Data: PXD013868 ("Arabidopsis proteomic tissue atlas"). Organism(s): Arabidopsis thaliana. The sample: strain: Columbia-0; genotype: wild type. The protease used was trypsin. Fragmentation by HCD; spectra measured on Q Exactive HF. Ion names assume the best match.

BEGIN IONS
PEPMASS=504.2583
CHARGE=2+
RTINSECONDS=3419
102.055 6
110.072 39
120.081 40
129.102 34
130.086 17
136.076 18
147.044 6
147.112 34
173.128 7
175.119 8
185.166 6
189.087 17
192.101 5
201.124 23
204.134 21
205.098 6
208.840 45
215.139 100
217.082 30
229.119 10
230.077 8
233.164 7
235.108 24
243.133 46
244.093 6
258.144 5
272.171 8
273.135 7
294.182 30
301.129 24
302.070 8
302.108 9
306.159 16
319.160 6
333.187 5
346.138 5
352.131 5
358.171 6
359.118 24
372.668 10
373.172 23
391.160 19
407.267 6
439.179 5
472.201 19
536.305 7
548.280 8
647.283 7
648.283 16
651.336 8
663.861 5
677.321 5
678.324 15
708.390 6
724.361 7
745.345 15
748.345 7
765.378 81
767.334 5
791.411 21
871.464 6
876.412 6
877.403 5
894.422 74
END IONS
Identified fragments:
mz,ion
147.112,y1 +K
294.182,y2 +F
407.267,y3 +L
536.305,y4 +E
651.336,y5 +D
765.378,y6 +N
894.422,y7 +E
243.133,b2 +IE
472.201,b4 +ND
129.102,y1-H2O
130.086,y1-NH3
748.345,y6-NH3
876.412,y7-H2O
877.403,y7-NH3
215.139,a2
230.077,ND internal
244.093,EN internal
359.118,END internal
102.055,imm. E
120.081,imm. F
Best hit: IENDELFK
Match probability: 99%
PTMs: none
Calculated mass: 1006.4971 Da
Error: +4.9 ppm
Cleavages seen: 7 of 7
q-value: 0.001
Measured neutral mass: 1006.502 Da